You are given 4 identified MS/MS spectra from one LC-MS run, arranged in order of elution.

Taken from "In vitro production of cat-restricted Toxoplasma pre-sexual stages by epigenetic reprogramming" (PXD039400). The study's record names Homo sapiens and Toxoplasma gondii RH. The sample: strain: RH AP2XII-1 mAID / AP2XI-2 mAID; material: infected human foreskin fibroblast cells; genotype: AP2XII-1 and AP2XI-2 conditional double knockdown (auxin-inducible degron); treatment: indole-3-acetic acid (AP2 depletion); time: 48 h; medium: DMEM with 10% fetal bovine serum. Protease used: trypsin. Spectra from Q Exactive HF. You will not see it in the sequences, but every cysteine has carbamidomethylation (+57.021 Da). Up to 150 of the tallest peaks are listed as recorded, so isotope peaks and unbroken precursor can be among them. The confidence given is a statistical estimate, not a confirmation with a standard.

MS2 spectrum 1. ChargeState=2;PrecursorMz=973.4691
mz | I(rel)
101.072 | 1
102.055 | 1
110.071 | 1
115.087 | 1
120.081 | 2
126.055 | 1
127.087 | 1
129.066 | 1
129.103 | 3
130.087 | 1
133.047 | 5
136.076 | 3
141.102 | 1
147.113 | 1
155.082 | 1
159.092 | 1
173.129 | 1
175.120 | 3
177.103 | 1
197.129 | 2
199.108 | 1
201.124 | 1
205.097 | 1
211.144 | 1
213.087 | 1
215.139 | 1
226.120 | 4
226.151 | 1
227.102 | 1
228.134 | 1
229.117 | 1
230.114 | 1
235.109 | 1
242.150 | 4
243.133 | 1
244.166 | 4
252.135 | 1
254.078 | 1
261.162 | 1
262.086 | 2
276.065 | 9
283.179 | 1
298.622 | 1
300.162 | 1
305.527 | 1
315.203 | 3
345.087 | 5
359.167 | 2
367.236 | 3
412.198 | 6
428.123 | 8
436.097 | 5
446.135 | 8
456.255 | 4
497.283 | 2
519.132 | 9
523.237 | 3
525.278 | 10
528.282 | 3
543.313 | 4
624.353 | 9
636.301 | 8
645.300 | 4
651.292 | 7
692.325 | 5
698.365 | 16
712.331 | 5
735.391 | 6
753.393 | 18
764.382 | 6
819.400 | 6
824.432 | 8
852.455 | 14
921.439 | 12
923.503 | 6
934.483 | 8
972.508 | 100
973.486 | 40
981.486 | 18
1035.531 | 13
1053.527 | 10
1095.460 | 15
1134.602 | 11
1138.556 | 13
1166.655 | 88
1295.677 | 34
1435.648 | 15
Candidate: DCCTIEPQWLVEVAPK as its M+1 isotope
Conf.: very strong, 99%
Theoretical neutral mass: 1943.9121 Da
Matched intensity: 26%
Cleavages seen: 7 of 15
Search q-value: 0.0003
Precursor neutral mass: 1944.924 Da (M+1 peak)
Peak assignments: 101.072 immonium Q, 102.055 immonium E, 129.103 y1-H2O, 130.087 y1-NH3, 147.113 y1, 159.092 immonium W, 244.166 y2, 276.065 b2, 315.203 y3, 412.198 int(PQW), 436.097 b3, 519.132 b4-H2O, 528.282 int(WLVE), 543.313 y5, 624.353 int(PQWLV), 753.393 int(PQWLVE), 1166.655 y10

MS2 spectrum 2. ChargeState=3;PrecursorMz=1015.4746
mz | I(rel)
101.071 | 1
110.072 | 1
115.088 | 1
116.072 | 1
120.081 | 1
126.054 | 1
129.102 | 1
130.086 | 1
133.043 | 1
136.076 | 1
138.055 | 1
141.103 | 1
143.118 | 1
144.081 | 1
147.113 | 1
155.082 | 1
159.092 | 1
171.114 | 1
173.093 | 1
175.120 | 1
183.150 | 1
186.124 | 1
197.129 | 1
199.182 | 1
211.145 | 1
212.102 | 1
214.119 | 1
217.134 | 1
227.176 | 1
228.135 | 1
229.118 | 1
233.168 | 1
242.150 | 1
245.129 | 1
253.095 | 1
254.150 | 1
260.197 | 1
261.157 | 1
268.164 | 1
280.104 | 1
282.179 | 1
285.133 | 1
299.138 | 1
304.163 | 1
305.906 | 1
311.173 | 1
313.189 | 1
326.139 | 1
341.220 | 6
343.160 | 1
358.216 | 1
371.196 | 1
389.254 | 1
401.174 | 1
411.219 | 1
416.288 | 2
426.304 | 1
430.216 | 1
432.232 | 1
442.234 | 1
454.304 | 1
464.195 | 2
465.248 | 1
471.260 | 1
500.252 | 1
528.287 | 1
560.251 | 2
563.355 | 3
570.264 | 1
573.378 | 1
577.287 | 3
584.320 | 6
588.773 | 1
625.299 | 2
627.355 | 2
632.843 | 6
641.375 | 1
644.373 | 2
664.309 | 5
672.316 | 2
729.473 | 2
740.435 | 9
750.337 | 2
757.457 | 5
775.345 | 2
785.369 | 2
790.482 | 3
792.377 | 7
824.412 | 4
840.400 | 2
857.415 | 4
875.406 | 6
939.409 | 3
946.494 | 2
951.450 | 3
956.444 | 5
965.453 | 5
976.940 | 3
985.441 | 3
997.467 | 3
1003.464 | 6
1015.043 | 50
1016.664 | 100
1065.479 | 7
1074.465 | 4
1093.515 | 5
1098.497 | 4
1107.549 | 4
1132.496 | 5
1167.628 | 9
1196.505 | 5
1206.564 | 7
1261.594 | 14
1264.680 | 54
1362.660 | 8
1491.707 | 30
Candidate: LLNVEWAAISHTSDYFEQM[Oxidation]QSLCER as its M+1 isotope
Conf.: strong, 90%
Theoretical neutral mass: 3042.3852 Da
Matched intensity: 11%
Cleavages seen: 10 of 24
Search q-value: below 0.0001
Precursor neutral mass: 3043.402 Da (M+1 peak)
Peak assignments: 101.071 immonium Q, 110.072 immonium H, 120.081 immonium F, 133.043 immonium C(cam), 136.076 immonium Y, 159.092 immonium W, 175.120 y1, 199.182 a2, 227.176 b2, 304.163 y2, 341.220 b3, 464.195 y3, 560.251 y4-NH3, 577.287 y4, 664.309 y5, 775.345 y6-NH3, 792.377 y6, 875.406 y7-CH4SO, 939.409 y7, 1003.464 y8-CH4SO, 1196.505 y9

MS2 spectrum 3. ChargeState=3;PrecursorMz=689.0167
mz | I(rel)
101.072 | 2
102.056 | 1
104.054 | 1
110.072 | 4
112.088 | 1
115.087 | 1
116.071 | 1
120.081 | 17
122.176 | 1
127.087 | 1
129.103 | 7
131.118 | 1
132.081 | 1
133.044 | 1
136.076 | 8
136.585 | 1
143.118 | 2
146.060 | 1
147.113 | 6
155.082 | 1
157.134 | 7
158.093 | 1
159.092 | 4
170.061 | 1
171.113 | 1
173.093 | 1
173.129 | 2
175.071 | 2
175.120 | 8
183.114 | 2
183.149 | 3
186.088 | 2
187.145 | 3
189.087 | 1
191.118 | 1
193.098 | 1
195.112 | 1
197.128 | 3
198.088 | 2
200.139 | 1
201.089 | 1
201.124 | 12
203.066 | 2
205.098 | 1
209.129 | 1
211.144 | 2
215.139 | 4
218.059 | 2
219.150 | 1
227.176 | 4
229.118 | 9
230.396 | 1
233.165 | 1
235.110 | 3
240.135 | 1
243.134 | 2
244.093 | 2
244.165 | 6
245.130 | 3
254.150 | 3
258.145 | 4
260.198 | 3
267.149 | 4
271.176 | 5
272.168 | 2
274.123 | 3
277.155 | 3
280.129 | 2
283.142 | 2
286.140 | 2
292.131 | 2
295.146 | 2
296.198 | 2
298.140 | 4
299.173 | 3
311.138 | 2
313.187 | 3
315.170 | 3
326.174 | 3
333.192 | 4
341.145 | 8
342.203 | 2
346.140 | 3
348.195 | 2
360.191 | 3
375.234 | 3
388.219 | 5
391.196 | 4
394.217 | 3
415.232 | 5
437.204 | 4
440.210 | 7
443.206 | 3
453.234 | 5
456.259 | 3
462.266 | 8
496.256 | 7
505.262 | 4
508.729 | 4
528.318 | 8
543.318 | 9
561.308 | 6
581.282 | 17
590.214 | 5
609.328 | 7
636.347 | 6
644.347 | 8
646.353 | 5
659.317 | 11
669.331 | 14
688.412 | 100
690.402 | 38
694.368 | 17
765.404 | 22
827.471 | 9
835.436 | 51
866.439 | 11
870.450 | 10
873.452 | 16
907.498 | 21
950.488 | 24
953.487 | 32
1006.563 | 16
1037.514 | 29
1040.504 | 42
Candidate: LTPDQVSPWSSTALQFMR as its M+1 isotope
Conf.: very strong, 99%
Theoretical neutral mass: 2063.0146 Da
Matched intensity: 25%
Cleavages seen: 9 of 17
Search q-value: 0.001
Precursor neutral mass: 2064.028 Da (M+1 peak)
Peak assignments: 101.072 immonium Q, 104.054 immonium M, 112.088 immonium R-NH3, 120.081 immonium F, 158.093 y1-NH3, 159.092 immonium W, 175.120 y1, 187.145 a2, 197.128 b2-H2O, 215.139 b2, 313.187 int(ALQ), 341.145 int(PDQ), 440.210 int(PDQV), 453.234 y3, 581.282 y4, 636.347 b6-H2O, 694.368 y5, 765.404 y6, 866.439 y7, 953.487 y8, 1040.504 y9

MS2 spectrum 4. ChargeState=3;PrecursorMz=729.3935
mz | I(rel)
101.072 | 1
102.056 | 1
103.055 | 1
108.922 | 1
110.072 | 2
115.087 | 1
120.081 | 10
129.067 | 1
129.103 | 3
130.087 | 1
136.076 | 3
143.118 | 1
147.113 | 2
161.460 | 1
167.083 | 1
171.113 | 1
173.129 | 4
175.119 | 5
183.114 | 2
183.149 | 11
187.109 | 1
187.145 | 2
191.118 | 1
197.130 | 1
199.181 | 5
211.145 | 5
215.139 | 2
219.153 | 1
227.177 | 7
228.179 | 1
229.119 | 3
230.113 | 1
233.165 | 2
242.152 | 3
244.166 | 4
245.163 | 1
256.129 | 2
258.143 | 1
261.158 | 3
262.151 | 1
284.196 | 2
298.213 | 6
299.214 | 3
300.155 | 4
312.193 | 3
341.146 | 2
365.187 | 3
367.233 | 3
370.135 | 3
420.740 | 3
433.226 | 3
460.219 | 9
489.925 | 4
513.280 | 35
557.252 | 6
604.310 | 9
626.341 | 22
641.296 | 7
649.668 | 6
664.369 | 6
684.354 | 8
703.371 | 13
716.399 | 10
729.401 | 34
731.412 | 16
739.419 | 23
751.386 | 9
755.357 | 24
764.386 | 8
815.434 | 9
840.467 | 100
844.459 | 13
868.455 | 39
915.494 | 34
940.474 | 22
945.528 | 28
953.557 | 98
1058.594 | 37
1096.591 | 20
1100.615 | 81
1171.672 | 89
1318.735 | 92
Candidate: PITGAEEGLFAFITLNHLSR
Conf.: very strong, 99%
Theoretical neutral mass: 2185.1532 Da
Precursor mass error: +2.5 ppm
Matched intensity: 61%
Cleavages seen: 12 of 19
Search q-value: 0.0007
Precursor neutral mass: 2185.159 Da
Peak assignments: 101.072 int(GA-CO), 102.056 immonium E, 110.072 immonium H, 120.081 immonium F, 129.067 int(GA), 143.118 int(GL-CO), 171.113 int(GL), 175.119 y1, 183.149 a2, 187.145 int(IT-CO), 197.130 int(IT-H2O), 211.145 b2, 215.139 int(IT), 230.113 int(TGA), 262.151 y2, 284.196 a3, 300.155 int(EGL), 312.193 b3, 420.740 y7^2+, 626.341 y5, 716.399 y12^2+, 739.419 y6, 755.357 b8, 840.467 y7, 868.455 b9, 953.557 y8, 1100.615 y9, 1171.672 y10, 1318.735 y11